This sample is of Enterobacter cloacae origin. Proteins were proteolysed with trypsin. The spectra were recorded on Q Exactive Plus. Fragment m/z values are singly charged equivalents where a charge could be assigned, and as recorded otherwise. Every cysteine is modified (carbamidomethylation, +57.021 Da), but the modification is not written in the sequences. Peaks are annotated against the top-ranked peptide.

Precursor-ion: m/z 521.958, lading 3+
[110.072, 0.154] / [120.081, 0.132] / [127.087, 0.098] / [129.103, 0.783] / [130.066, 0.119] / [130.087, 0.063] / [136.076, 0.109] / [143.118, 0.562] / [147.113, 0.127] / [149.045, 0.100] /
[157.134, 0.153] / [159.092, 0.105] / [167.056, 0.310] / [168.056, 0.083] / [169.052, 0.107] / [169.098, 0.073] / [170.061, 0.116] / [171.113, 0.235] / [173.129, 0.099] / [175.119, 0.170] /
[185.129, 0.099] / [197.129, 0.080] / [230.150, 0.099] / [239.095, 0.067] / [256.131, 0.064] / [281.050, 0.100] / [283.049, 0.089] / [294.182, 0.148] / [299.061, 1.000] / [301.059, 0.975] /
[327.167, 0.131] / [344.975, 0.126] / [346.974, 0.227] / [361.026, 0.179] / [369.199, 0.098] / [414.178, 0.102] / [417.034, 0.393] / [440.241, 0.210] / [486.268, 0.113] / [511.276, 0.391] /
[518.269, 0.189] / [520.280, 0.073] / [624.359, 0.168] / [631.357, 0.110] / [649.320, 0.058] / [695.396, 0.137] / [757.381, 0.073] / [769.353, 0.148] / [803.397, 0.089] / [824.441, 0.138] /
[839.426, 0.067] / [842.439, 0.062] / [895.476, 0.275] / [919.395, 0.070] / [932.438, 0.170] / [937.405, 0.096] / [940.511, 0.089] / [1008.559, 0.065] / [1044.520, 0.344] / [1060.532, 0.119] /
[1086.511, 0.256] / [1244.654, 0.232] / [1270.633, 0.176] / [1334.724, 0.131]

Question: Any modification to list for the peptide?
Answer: No reportable modification.

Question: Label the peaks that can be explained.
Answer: 175.119 is y1 +R, 369.199 is y3 +GH, 440.241 is y4 +A, 511.276 is y5 +A, 624.359 is y6 +I, 695.396 is y7 +A, 824.441 is y8 +E, 895.476 is y9 +A, 1008.559 is y10 +I, 1334.724 is y14, 230.150 is b2 +TK, 940.511 is b10, 110.072 is imm. H

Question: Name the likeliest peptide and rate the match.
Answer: TKPASAIAEAIAAGHR - high